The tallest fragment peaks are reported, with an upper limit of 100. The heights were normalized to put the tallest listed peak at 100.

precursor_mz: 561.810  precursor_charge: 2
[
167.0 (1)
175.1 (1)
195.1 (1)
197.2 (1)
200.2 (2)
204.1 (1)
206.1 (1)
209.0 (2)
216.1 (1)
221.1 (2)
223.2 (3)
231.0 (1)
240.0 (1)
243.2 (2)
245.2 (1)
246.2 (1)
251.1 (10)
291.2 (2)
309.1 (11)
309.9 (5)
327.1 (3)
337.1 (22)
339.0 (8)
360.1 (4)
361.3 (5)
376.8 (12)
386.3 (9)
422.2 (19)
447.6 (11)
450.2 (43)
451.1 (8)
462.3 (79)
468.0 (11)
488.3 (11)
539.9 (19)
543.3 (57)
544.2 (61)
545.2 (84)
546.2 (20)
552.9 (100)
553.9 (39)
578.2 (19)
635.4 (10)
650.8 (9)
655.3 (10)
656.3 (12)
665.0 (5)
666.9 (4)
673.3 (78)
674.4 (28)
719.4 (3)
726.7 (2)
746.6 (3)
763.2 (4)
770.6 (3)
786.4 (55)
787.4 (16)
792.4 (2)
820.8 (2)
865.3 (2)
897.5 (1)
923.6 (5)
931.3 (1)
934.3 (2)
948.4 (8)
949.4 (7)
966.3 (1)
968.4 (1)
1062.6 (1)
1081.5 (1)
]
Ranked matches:
1) AGAHLQGGAK(cam)R	fairly high
Elemental formula: C46H79N19O14
Calculated mass: 1121.6054 Da
Explained intensity: 65%
Cleavages seen: 7 of 10
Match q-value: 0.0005
Protein: Glyceraldehyde-3-phosphate dehydrogenase (GAPDH, P04406)
Location: 108-118
Peak annotations: {"309.1": "a4", "337.1": "b4", "360.1": "y2", "422.2": "a5", "450.2": "b5", "451.1": "b5 isotope", "462.3": "y8²⁺", "488.3": "y4", "545.2": "y5", "546.2": "y5 isotope", "552.9": "p-H2O²⁺", "578.2": "b6", "655.3": "y6-H2O", "656.3": "y6-NH3", "673.3": "y6", "674.4": "y6 isotope", "763.2": "b9", "786.4": "y7", "787.4": "y7 isotope", "923.6": "y8", "948.4": "b10"}

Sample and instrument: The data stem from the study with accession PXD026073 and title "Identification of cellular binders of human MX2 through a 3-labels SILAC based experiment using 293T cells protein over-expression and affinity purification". Organism of origin: Homo sapiens. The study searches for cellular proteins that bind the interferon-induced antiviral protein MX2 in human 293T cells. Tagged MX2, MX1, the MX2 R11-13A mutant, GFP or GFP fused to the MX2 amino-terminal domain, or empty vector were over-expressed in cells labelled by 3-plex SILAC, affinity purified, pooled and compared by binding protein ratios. Recorded for this sample: strain: 293T; material: cell lysate; extract: streptavidin affinity purification. Peptides were produced with trypsin as the protease. These spectra were measured on LTQ Orbitrap Velos. Fragment masses are of low resolution, good to about 0.5 m/z.